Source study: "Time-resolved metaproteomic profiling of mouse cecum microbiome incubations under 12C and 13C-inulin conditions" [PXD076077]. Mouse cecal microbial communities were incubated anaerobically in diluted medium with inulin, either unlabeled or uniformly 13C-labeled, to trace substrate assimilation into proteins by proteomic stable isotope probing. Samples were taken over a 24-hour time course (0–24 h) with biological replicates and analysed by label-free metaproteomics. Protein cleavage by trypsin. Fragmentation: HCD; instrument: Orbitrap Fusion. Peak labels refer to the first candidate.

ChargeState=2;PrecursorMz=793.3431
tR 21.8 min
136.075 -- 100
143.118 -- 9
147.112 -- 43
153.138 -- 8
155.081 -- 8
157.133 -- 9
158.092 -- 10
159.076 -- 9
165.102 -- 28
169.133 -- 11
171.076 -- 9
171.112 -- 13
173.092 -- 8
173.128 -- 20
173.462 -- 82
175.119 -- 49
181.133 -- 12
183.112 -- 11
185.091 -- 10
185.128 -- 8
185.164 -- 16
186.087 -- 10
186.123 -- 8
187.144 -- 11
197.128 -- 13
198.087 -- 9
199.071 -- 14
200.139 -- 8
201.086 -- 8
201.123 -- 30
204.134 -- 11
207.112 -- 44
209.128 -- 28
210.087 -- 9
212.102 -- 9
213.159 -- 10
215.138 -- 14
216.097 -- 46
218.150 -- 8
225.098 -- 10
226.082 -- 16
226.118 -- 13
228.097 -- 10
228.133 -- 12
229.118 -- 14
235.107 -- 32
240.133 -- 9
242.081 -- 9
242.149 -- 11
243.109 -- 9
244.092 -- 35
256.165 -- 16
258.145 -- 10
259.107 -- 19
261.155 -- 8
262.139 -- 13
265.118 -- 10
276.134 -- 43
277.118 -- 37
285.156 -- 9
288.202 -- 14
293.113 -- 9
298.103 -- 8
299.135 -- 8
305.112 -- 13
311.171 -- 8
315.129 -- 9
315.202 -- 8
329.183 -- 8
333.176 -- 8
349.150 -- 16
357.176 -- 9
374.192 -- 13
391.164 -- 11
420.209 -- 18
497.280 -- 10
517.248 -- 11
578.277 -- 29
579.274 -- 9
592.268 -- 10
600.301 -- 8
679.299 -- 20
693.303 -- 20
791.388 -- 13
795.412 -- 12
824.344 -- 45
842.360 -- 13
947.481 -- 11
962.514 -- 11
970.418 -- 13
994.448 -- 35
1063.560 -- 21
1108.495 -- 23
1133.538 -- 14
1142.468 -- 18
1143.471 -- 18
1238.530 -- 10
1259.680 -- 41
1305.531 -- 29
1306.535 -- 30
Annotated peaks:
Y immonium 136.075
y8 824.344
a2 207.112
y1 147.112
y10 994.448
b2 235.107
b13-H2O 1306.535
y6 578.277
y11 1108.495
y7 693.303
y4 420.209
b3 349.150
y2 262.139
int(ANE) 315.129
int(NGL) 285.156
y3 333.176
Shortlist: {"YANENGLMDGTSADK": "secure, 99%"}
Modified residues: none | Monoisotopic mass: 1584.6726 Da | Cleavages seen: 11 of 14 | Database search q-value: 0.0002 | Neutral mass: 1584.672 Da | Order taken from the database: Y1-A2, G6-L7, G10-T11